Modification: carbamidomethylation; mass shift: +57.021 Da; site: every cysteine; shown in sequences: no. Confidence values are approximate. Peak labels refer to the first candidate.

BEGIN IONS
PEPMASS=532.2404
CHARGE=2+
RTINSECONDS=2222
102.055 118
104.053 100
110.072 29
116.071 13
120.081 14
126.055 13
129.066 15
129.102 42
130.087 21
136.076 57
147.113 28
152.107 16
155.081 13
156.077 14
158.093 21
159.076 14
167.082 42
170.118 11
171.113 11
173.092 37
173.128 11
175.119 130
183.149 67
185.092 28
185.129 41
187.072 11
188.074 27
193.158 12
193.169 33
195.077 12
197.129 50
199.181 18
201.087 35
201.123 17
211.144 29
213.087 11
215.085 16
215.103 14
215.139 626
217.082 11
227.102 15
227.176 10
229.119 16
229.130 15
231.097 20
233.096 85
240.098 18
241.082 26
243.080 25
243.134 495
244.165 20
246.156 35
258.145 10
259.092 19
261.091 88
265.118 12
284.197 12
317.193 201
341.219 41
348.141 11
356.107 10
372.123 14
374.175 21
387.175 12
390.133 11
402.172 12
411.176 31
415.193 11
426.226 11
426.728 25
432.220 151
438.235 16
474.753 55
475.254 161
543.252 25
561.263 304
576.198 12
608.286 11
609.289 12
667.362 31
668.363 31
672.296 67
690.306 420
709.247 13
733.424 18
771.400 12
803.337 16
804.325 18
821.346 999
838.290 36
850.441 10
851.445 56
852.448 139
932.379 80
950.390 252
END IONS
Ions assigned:
| m/z | ion |
|---|---|
| 175.119 | y1+ +R |
| 246.156 | y2+ +A |
| 317.193 | y3+ +A |
| 432.220 | y4+ +D |
| 561.263 | y5+ +E |
| 690.306 | y6+ +E |
| 821.346 | y7+ +M |
| 411.176 | y7++ |
| 950.390 | y8+ +Q[Deamidated] |
| 243.134 | b2+ +LQ[Deamidated] |
| 374.175 | b3+ +M |
| 158.093 | y1-NH3+ |
| 229.130 | y2-NH3+ |
| 415.193 | y4-NH3+ |
| 543.252 | y5-H2O+ |
| 672.296 | y6-H2O+ |
| 803.337 | y7-H2O+ |
| 804.325 | y7-NH3+ |
| 402.172 | y7-H2O++ |
| 932.379 | y8-H2O+ |
| 215.139 | a2+ |
| 159.076 | internal DA-CO |
| 187.072 | internal DA |
| 231.097 | internal EE-CO |
| 233.096 | internal Q[Deamidated]M-CO |
| 241.082 | internal EE-H2O |
| 259.092 | internal EE |
| 261.091 | internal Q[Deamidated]M |
| 372.123 | internal Q[Deamidated]ME-H2O |
| 390.133 | internal Q[Deamidated]ME |
| 102.055 | immonium E |
| 104.053 | immonium M |
Candidate: LQ[Deamidated]MEEDAAR, probability 99%
Calculated monoisotopic mass: 1062.4652 Da | Error: +1.0 ppm | Matched intensity: 73% | Protein: Envoplakin (EVPL, Q92817) | Protein positions: 1097-1105 | Organism: Homo sapiens | Measured neutral mass: 1062.466 Da

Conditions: The sample material stems from Homo sapiens. Conditions of this sample: material: saliva; clinical group: healthy; fraction: 3. Proteins were proteolysed with trypsin. The data were collected using HCD fragmentation.